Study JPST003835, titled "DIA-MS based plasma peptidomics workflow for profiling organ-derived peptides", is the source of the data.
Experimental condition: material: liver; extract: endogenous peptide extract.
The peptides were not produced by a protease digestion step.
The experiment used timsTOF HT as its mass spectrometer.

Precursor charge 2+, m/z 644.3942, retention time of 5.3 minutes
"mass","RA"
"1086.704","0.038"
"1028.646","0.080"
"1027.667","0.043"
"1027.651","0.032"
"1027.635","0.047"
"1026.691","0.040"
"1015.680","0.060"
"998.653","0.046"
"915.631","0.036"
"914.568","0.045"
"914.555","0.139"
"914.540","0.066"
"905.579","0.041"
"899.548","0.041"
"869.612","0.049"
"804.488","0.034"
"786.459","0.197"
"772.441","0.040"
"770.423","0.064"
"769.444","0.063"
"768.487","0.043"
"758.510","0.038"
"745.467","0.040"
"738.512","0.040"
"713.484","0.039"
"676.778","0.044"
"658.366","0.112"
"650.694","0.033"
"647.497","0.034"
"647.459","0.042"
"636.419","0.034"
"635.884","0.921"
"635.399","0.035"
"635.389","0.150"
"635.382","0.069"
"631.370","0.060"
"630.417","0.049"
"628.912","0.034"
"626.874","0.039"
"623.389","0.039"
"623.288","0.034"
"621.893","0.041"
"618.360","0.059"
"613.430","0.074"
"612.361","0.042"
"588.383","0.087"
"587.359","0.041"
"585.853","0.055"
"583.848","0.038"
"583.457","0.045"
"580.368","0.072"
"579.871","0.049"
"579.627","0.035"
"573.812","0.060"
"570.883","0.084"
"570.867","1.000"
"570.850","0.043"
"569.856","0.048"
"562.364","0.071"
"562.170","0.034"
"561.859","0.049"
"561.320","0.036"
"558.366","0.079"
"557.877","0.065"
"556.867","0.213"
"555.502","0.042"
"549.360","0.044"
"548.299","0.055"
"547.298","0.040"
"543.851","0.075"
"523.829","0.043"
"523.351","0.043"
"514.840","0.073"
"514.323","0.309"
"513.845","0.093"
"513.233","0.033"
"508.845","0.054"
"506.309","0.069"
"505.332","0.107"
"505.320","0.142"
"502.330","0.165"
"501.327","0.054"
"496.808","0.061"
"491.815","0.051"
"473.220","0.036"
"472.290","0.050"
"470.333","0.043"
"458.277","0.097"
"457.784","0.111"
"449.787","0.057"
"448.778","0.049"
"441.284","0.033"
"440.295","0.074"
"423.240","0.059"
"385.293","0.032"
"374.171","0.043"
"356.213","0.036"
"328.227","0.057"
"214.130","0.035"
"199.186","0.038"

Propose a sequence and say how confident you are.
* NSATRKKKLLE	high

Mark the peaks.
{"356.213": "y3-H2O", "374.171": "b4", "385.293": "internal KKK", "448.778": "b8-H2O²⁺", "457.784": "b8²⁺", "502.330": "y4", "505.320": "b9-H2O²⁺", "513.233": "b5-NH3", "514.323": "b9²⁺", "543.851": "y9²⁺", "561.859": "b10-H2O²⁺", "570.867": "b10²⁺", "587.359": "y10²⁺", "630.417": "y5", "635.382": "parent-H2O²⁺", "635.884": "parent-NH3²⁺", "658.366": "b6", "758.510": "y6", "769.444": "b7-NH3", "786.459": "b7", "914.555": "b8", "998.653": "y8-NH3", "1015.680": "y8", "1027.635": "b9", "1086.704": "y9"}